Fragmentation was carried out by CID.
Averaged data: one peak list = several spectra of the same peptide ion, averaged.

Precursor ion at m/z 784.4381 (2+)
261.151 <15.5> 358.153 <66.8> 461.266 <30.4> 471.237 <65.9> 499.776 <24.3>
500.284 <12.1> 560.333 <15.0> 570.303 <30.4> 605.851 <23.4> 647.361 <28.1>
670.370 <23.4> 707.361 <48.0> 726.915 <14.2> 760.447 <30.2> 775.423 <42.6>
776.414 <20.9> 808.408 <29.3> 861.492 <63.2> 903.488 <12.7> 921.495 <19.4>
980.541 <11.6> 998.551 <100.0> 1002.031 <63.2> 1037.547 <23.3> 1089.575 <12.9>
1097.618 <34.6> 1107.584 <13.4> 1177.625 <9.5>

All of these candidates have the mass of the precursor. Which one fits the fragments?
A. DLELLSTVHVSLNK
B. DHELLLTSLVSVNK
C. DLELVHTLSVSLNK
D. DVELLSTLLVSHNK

C, i.e. DLELVHTLSVSLNK. Matched fragment ions of the b and y series: 10 for A, 2 for B, 19 for C and 5 for D.

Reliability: confident, 99%
Identified fragments: y2 (261.151), y4 (461.266), y5 (560.333), y6 (647.361), y7 (760.447), y8 (861.492), y9 (998.551), y9++ (499.776), y10 (1097.618), y11++ (605.851), y12++ (670.370), y13++ (726.915), b3 (358.153), b4 (471.237), b5 (570.303), b6 (707.361), b7 (808.408), b8 (921.495), b10 (1107.584), y9-H2O (980.541), b8-H2O (903.488), b10-H2O (1089.575), precursor-H2O++ (775.423), y9++ isotope (500.284)